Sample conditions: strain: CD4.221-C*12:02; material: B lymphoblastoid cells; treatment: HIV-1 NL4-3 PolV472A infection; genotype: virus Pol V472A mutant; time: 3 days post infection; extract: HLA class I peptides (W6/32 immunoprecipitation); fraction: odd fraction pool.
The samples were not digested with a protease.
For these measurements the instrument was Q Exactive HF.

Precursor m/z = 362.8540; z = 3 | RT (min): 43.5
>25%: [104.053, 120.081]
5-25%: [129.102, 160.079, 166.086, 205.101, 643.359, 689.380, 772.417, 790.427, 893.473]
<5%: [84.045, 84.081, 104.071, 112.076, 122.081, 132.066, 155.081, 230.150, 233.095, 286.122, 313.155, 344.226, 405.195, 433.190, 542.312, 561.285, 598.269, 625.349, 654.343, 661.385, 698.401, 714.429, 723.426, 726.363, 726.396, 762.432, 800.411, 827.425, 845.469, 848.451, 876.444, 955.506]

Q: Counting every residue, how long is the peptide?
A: Its length is 9 residues.

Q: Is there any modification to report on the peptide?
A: The answer is no.

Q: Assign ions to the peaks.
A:
* 166.086 = y1
* 313.155 = y2
* 598.269 = y5
* 726.363 = y6
* 955.506 = y8
* 233.095 = b2
* 643.359 = b6
* 625.349 = b6-H2O
* 205.101 = a2
* 155.081 = int PG
* 230.150 = int TK
* 286.122 = int PGM
* 433.190 = int PGMF
* 84.081 = imm(K-NH3)
* 104.053 = imm(M)
* 120.081 = imm(F)

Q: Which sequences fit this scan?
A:
* MTKKPGMFF | firm, 99%

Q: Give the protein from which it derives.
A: Glucose-6-phosphate 1-dehydrogenase (G6PD, P11413, Homo sapiens), residues 405 to 413.

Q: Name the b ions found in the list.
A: b2 and b6.

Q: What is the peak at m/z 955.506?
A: m/z 955.506, ion y8, the last 8 residues (TKKPGMFF), charge 1+.

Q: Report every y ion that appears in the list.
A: y1, y2, y5, y6 and y8.